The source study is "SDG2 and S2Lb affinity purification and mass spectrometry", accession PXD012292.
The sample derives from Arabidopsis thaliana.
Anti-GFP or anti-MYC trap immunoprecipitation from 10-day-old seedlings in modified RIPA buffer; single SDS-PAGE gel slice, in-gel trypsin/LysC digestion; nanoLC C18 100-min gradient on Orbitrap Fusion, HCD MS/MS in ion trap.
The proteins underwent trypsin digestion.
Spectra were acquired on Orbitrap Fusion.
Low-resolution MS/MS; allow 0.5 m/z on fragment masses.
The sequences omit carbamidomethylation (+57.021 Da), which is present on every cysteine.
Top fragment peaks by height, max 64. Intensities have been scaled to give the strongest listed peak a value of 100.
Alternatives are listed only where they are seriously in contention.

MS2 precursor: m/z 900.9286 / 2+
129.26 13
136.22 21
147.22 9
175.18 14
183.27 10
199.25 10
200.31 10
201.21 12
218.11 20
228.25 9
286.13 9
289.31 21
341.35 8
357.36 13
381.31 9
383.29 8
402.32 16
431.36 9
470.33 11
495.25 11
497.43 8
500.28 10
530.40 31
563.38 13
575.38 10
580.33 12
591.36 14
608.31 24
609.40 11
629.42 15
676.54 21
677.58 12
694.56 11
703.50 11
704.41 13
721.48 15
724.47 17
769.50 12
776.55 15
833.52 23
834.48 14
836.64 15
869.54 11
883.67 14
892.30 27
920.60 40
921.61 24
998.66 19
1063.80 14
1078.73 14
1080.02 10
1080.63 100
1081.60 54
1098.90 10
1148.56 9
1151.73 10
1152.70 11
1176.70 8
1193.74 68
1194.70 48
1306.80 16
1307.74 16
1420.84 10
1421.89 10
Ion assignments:
175.18: y1 +R
289.31: y2 +N
402.32: y3 +I
530.40: y4 +Q
629.42: y5 +V
776.55: y6 +F
833.52: y7 +G
920.60: y8 +S
1080.63: y9 +C
1193.74: y10 +L
1306.80: y11 +L
1420.84: y12 +N
218.11: b2 +GC
381.31: b3 +Y
495.25: b4 +N
608.31: b5 +L
721.48: b6 +L
1176.70: y10-NH3
591.36: b5-NH3
703.50: b6-H2O
704.41: b6-NH3
580.33: a5
892.30: precursor-H2O²⁺
136.22: immonium Y
609.40: b5 M+1
834.48: y7 M+1
921.61: y8 M+1
1081.60: y9 M+1
1194.70: y10 M+1
1307.74: y11 M+1
1421.89: y12 M+1
Interpretation: GCYNLLCSGFVQINR
Posterior probability: 99%
PTMs: only the fixed ones | Explained intensity: 66% | Precursor neutral mass: 1799.843 Da | Peptide ends: one end was not made by the enzyme | Stretches of unproven order: G1-C2